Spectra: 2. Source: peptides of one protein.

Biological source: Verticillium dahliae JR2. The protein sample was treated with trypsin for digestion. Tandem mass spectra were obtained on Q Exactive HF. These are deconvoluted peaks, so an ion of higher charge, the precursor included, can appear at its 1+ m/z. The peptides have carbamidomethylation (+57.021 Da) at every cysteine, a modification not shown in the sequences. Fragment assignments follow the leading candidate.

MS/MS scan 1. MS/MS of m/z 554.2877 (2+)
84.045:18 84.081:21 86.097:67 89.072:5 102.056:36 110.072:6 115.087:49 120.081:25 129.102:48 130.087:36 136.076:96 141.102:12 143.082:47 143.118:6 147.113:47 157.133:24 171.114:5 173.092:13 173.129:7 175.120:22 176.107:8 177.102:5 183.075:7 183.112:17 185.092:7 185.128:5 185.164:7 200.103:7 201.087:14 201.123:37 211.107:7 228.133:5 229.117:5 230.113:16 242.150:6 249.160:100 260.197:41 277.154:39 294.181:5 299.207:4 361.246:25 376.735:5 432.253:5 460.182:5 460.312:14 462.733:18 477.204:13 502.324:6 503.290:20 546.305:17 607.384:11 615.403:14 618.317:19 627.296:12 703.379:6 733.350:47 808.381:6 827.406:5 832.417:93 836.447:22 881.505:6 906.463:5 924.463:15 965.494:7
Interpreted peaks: y1 +K 147.113, y2 +L 260.197, y3 +T 361.246, y4 +V 460.312, y5 +F 607.384, y7 +ND 836.447, y8 +E 965.494, b2 +AA 143.082, y1-H2O 129.102, y1-NH3 130.087, a2 115.087, imm E-H2O 84.045, imm K-NH3 84.081, imm L/I 86.097, imm E 102.056, imm F 120.081
Best match: AAENDFVTLK
Confidence: secure

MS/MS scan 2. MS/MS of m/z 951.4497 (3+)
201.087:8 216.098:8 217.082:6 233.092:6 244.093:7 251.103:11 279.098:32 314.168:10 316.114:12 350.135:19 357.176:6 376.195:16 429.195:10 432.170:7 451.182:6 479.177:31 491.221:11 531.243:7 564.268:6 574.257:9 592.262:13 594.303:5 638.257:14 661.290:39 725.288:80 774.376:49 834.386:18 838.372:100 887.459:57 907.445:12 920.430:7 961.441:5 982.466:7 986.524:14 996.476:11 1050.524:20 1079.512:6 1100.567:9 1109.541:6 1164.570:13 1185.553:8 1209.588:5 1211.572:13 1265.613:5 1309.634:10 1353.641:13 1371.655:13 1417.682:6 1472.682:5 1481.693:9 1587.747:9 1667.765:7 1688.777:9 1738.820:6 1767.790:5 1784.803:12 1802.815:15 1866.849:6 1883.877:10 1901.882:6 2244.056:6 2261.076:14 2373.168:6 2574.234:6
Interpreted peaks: y3 +NSR 376.195, y4 +D 491.221, y5 +M[Oxidation] 638.257, y6 +S 725.288, y7 +L 838.372, y9 +VI 1050.524, y10 +N 1164.570, y11 +T 1265.613, y13 +TD 1481.693, y20 2261.076, y23 +AEI 2574.234, b2 +YD 279.098, b3 +A 350.135, b4 +E 479.177, b5 +I 592.262, b8 +SQI 920.430, b10 +HQ 1185.553, b12 +SV 1371.655, b14 +TD 1587.747, b15 +T 1688.777, b16 +N 1802.815, b17 +V 1901.882, y7-CH4SO 774.376, y8-CH4SO 887.459, y9-CH4SO 986.524, y10-CH4SO 1100.567, y20-NH3 2244.056, b5-H2O 574.257, b6-H2O 661.290, b12-H2O 1353.641, b16-H2O 1784.803, b17-H2O 1883.877, a2 251.103, a4 451.182, a5 564.268, int(AE) 201.087, int(SQ) 216.098, int(TD) 217.082, int(DAE) 316.114, int(DAEI) 429.195, int(TDTN) 432.170
Best match: YDAEISQIHQSVTDTNVILSM[Oxidation]DNSR
Confidence: secure

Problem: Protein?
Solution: Keratin, type II cytoskeletal 2 epidermal (KRT2, P35908, Homo sapiens).

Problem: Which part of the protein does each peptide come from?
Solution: AAENDFVTLK (277-286), YDAEISQIHQSVTDTNVILSMDNSR (317-341).

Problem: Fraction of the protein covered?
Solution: 5% of the sequence (35 out of 639 residues).